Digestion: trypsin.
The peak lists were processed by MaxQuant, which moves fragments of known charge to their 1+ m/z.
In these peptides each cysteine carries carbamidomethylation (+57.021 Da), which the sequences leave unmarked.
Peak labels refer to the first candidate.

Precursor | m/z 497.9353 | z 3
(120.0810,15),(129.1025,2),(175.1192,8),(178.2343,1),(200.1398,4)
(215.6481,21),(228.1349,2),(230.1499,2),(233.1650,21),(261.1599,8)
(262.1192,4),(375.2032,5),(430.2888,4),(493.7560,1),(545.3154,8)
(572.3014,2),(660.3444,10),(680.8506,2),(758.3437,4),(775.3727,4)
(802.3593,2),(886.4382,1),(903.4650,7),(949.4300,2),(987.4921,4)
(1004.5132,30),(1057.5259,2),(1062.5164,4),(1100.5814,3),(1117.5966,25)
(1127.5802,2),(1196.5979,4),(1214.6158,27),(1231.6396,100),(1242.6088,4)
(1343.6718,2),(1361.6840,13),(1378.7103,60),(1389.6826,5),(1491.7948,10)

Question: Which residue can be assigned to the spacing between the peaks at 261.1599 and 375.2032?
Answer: The interval measures 114.0433 and matches asparagine (N), residue mass 114.0429.

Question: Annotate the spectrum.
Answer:
* 175.1192 = y1 +R
* 430.2888 = y3 +VR
* 215.6481 = y3^2
* 545.3154 = y4 +D
* 660.3444 = y5 +D
* 775.3727 = y6 +D
* 903.4650 = y7 +K
* 1004.5132 = y8 +T
* 1117.5966 = y9 +L
* 1231.6396 = y10 +N
* 1378.7103 = y11 +F
* 261.1599 = b2 +LF
* 375.2032 = b3 +N
* 1062.5164 = b9
* 758.3437 = y6-NH3
* 886.4382 = y7-NH3
* 987.4921 = y8-NH3
* 493.7560 = y8-H2O^2
* 1214.6158 = y10-NH3
* 1361.6840 = y11-NH3
* 680.8506 = y11-H2O^2
* 233.1650 = a2
* 1491.7948 = precursor
* 200.1398 = int NL-CO
* 228.1349 = int NL
* 230.1499 = int TK
* 262.1192 = int FN
* 120.0810 = Imm-F

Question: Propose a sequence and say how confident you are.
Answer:
1. LFNLTKDDDVRR [very high, 99%]